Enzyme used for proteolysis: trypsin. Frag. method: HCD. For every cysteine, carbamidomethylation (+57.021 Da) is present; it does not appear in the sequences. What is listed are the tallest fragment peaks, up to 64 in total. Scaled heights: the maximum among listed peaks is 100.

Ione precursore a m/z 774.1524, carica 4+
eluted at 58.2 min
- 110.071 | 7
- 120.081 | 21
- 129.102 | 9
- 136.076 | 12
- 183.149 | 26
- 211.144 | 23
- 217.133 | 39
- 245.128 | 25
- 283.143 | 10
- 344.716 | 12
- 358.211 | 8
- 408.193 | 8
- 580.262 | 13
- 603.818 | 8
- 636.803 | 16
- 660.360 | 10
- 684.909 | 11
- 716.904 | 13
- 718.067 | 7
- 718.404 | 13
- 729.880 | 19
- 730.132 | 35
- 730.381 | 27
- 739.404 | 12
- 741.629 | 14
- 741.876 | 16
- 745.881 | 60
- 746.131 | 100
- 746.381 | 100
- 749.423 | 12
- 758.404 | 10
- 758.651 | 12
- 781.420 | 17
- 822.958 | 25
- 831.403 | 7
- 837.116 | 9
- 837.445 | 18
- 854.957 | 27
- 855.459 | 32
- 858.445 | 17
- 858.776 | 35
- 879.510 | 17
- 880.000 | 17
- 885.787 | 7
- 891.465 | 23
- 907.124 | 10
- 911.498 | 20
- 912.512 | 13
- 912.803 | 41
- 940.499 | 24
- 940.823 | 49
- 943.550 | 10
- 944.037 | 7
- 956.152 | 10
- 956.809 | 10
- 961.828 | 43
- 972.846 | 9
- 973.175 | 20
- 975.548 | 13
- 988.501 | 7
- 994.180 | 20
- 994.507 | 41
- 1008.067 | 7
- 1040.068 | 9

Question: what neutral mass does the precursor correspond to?
Evaluating 4 × (m/z − 1.00728) gives 3092.580 Da.

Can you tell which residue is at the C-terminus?
Arginine (R)

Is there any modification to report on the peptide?
Yes, the following: oxidation on M17.

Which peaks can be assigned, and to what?
746.381 y23^4 M+2; 746.131 y23^4 M+1; 745.881 y23^4; 961.828 y22^3; 912.803 y21^3; 994.507 y23^3 M+1; 858.776 y20^3 M+1; 855.459 y13^2 M+1; 854.957 y13^2; 183.149 a2; 822.958 y13-CH4SO^2; 211.144 b2; 120.081 F immonium; 994.180 y23^3; 911.498 y14^2; 781.420 y12^2; 858.445 y20^3; 636.803 b10^2; 716.904 y11^2; 975.548 y15^2; 739.404 y17^3; 749.423 y12-CH4SO^2; 136.076 Y immonium; 344.716 y5^2; 660.360 y10^2; 943.550 y15-CH4SO^2; 1040.068 y16^2; 408.193 int PFY; 358.211 b3; 603.818 y9^2; 1008.067 y16-CH4SO^2; 831.403 b13^2; 110.071 H immonium

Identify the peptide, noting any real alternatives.
LPFYNQDHEKLFELILM(ox)EEIRFPR
Probability: 99%